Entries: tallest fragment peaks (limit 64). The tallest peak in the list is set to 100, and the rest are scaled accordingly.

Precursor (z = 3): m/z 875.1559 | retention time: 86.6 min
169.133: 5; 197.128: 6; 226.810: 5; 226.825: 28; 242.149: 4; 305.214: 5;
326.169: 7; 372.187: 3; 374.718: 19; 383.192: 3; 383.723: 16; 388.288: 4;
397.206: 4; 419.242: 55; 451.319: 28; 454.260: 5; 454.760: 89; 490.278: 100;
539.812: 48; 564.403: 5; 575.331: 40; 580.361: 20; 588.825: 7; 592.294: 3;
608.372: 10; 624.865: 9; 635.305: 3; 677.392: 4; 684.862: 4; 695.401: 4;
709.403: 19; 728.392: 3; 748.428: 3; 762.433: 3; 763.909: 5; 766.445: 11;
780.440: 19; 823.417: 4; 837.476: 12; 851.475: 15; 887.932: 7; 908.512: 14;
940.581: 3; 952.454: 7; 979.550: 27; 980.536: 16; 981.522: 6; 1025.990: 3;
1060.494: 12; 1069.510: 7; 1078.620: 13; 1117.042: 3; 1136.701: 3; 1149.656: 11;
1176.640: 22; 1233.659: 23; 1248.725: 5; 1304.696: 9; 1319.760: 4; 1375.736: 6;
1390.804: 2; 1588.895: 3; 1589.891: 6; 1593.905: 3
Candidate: [+304.2071]-FGVSAAAAVAVAAGPVEAAEEK[+304.2071]
Conf.: 99%
Mods: a TMTpro tag on the N-terminus and a TMTpro tag on K22 | Elemental formula: C105[13C]14H193N25[15N]4O36 | Theoretical neutral mass: 2622.4514 Da | Error: -2.1 ppm | Explained intensity: 37% | Residues whose order the peaks leave open: F1-V3, P15-E17
Explained peaks:
169.133: 5 (none); 197.128: 6 (none); 226.810: 5 (none); 226.825: 28 (none); 242.149: 4 (int. AAV); 305.214: 5 (intact tag);
326.169: 7 (int. PVE); 372.187: 3 (none); 374.718: 19 (none); 383.192: 3 (int. GPVE); 383.723: 16 (none); 388.288: 4 (none);
397.206: 4 (int. PVEA); 419.242: 55 (none); 451.319: 28 (y1); 454.260: 5 (none); 454.760: 89 (none); 490.278: 100 (none);
539.812: 48 (none); 564.403: 5 (none); 575.331: 40 (none); 580.361: 20 (y2); 588.825: 7 (y8++); 592.294: 3 (none);
608.372: 10 (b3); 624.865: 9 (none); 635.305: 3 (none); 677.392: 4 (b4-H2O); 684.862: 4 (none); 695.401: 4 (b4);
709.403: 19 (y3); 728.392: 3 (none); 748.428: 3 (b5-H2O); 762.433: 3 (y4-H2O); 763.909: 5 (none); 766.445: 11 (b5);
780.440: 19 (y4); 823.417: 4 (none); 837.476: 12 (b6); 851.475: 15 (y5); 887.932: 7 (none); 908.512: 14 (b7);
940.581: 3 (none); 952.454: 7 (none); 979.550: 27 (b8); 980.536: 16 (none); 981.522: 6 (none); 1025.990: 3 (none);
1060.494: 12 (none); 1069.510: 7 (none); 1078.620: 13 (b9); 1117.042: 3 (none); 1136.701: 3 (none); 1149.656: 11 (b10);
1176.640: 22 (y8); 1233.659: 23 (y9); 1248.725: 5 (b11); 1304.696: 9 (y10); 1319.760: 4 (b12); 1375.736: 6 (y11);
1390.804: 2 (b13); 1588.895: 3 (none); 1589.891: 6 (none); 1593.905: 3 (none)

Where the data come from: Protease used: trypsin. MS used: Orbitrap Fusion Lumos.